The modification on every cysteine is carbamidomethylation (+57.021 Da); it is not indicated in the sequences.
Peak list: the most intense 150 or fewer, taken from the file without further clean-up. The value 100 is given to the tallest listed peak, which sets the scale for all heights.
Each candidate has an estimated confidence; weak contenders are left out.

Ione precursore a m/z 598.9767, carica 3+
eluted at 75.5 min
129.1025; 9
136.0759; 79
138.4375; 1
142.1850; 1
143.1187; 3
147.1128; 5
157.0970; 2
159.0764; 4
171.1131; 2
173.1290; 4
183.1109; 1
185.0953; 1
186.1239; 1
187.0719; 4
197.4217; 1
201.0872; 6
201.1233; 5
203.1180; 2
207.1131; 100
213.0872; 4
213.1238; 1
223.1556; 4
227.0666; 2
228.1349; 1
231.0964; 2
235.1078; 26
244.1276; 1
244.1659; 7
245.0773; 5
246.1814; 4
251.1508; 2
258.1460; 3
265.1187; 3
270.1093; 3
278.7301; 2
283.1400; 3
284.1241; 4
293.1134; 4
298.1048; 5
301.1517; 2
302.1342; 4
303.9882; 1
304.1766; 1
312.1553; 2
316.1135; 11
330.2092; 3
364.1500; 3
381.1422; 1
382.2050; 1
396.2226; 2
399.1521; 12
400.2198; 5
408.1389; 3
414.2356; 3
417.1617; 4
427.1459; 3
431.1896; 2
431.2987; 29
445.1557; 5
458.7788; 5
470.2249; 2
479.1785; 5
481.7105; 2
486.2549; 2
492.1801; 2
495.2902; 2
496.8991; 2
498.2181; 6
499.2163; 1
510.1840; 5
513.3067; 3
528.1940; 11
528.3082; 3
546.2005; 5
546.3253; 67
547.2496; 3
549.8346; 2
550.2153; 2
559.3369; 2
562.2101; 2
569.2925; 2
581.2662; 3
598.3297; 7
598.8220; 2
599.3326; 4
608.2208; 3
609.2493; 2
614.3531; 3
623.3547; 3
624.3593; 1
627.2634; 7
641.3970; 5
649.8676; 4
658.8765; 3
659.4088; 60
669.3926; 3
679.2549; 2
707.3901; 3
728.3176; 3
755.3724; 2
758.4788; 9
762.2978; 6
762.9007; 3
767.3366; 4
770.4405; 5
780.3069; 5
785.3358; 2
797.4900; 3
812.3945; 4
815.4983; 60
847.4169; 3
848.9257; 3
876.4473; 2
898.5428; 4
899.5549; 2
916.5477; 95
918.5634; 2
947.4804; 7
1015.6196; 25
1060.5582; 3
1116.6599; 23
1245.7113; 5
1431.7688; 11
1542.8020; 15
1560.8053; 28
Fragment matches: 147.1128 = y1 +K | 246.1814 = y2 +V | 431.2987 = y4 +GK | 546.3253 = y5 +N[+0.9840] | 659.4088 = y6 +I | 330.2092 = y6^2+ | 758.4788 = y7 +V | 815.4983 = y8 +G | 916.5477 = y9 +T | 458.7788 = y9^2+ | 1015.6196 = y10 +V | 1116.6599 = y11 +T | 1245.7113 = y12 +E | 623.3547 = y12^2+ | 658.8765 = y13^2+ +A | 1431.7688 = y14 +D | 1560.8053 = y15 +E | 235.1078 = b2 +AY | 364.1500 = b3 +E | 479.1785 = b4 +D | 550.2153 = b5 +A | 679.2549 = b6 +E | 780.3069 = b7 +T | 129.1025 = y1-H2O | 898.5428 = y9-H2O | 549.8346 = y11-H2O^2+ | 614.3531 = y12-H2O^2+ | 649.8676 = y13-H2O^2+ | 707.3901 = y14-H2O^2+ | 1542.8020 = y15-H2O | 762.2978 = b7-H2O | 207.1131 = a2 | 157.0970 = GV internal | 159.0764 = TG internal | 173.1290 = TV-CO internal | 186.1239 = GK internal | 187.0719 = DA internal | 201.0872 = AE internal | 201.1233 = TV internal | 213.0872 = ET-H2O internal | 227.0666 = ED-H2O internal | 231.0964 = ET internal | 245.0773 = ED internal | 258.1460 = VTG internal | 265.1187 = YE-CO internal | 284.1241 = AET-H2O internal | 293.1134 = YE internal | 298.1048 = EDA-H2O internal | 301.1517 = N[+0.9840]GK internal | 302.1342 = AET internal | 316.1135 = EDA internal | 400.2198 = N[+0.9840]GKV internal | 408.1389 = YED internal | 414.2356 = IN[+0.9840]GK internal | 417.1617 = DAET internal | 445.1557 = EDAE internal | 136.0759 = immonium Y
Plausible peptides:
* AYEDAETVTGVIN[+0.9840]GKVK (0.99)
Molecular formula: C78H127N19O29 | Theoretical neutral mass: 1793.9047 Da | Explained intensity: 80% | Bond coverage: 14 of 16 | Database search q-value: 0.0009

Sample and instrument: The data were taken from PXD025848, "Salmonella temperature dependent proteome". Taxon: Salmonella enterica subsp. enterica serovar Typhimurium str. 14028S. Sample details: strain: 14028s (NCTC 12023); genotype: wild type; material: whole cell lysate; treatment: growth temperature 20 °C; medium: LB medium. Protease for the digest: trypsin. Instrument: Q Exactive.